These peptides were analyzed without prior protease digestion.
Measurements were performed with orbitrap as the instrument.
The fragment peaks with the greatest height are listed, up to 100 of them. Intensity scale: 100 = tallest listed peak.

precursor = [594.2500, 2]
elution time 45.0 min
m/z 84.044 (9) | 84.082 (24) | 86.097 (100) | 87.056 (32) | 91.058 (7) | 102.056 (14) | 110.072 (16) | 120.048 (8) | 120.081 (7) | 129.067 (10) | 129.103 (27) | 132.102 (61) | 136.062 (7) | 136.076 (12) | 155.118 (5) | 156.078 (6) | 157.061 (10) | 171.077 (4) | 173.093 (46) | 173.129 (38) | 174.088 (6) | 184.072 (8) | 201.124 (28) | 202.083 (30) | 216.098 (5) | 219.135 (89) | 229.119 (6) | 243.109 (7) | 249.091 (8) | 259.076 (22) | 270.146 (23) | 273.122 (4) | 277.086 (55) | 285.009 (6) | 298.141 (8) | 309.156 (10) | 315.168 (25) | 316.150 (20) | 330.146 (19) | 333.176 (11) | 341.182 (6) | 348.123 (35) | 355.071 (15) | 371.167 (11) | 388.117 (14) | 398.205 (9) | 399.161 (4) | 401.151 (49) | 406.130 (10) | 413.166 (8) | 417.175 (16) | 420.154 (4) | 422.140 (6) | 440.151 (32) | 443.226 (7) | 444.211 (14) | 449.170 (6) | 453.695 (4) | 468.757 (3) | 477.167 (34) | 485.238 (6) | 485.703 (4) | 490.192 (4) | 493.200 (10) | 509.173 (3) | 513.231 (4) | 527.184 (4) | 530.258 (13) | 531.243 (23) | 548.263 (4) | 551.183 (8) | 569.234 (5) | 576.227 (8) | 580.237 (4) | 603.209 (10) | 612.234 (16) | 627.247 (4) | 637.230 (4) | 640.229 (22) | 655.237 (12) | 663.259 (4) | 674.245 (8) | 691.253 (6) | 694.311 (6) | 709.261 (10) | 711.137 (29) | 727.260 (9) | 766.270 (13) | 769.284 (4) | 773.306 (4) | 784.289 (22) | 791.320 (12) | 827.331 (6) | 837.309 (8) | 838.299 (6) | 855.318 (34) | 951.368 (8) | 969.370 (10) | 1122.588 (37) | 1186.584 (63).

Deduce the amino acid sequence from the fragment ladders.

Charge 2+ and m/z 594.2500 put the neutral mass of the precursor at 1186.485 Da.

Series: y; read from: C-terminus; start: water plus a proton (19.018):
y1 132.102: +113.084 = L/I
y2 219.135: +87.033 = S
y3 333.176: +114.041 = N
y? 548.263: +215.087 = a gap, perhaps N + T, or Q + S
Remaining mass between the last y ion and MH+: 639.23 = a stretch of undetermined residues

b ladder, read from the N-terminal end, beginning with a proton (1.007):
b? 348.123: +347.116 = a stretch of undetermined residues
b? 477.167: +129.044 = E
b? 640.229: +163.062 = Y
b? 727.260: +87.031 = S
b? 784.289: +57.029 = G
b? 855.318: +71.029 = A
b? 969.370: +114.052 = N
Gap between the last b ion and the whole peptide (MH+, less water): 200.11 = a gap, perhaps L/I + S, or T + V

Reading, N- to C-terminus: <347.116>EYSGANSL (unresolved stretches are given as masses). Read L as L or I.

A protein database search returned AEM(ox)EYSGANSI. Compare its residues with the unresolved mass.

AEM(ox) accounts for the 347.116 gap (calc. 347.115).
Peptide mass: 1186.481 Da (calculated).

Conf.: 0.99
Fragment annotation: 86.097: immonium L/I, 219.135: y2, 132.102: y1, 277.086: int EM(ox), 173.093: a2, 348.123: b3, 477.167: b4, 855.318: b8, 87.056: immonium N, 440.151: int M(ox)EY, 202.083: int NS, 201.124: y2-18, 315.168: y3-18, 531.243: y6-17, 259.076: int EM(ox)-18, 784.289: b7, 640.229: b5, 316.150: y3-17, 612.234: a5, 444.211: y5-17, 388.117: int EM(ox)E-18, 102.056: immonium E, 530.258: y6-18, 766.270: b7-18, 136.076: immonium Y, 791.320: b8-64, 333.176: y3, 969.370: b9, 129.067: int GA, 406.130: int EM(ox)E, 727.260: b6, 84.044: immonium E-18, 837.309: b8-18, 249.091: int EM(ox)-28, 413.166: b4-64, 576.227: b5-64, 184.072: int NS-18, 243.109: int GAN, 443.226: y5-18, 422.140: int M(ox)EY-18, 694.311: y7-17, 449.170: a4, 174.088: int NS-28, 216.098: int SGA, 663.259: b6-64, 548.263: y6, 273.122: int ANS, 527.184: int M(ox)EYS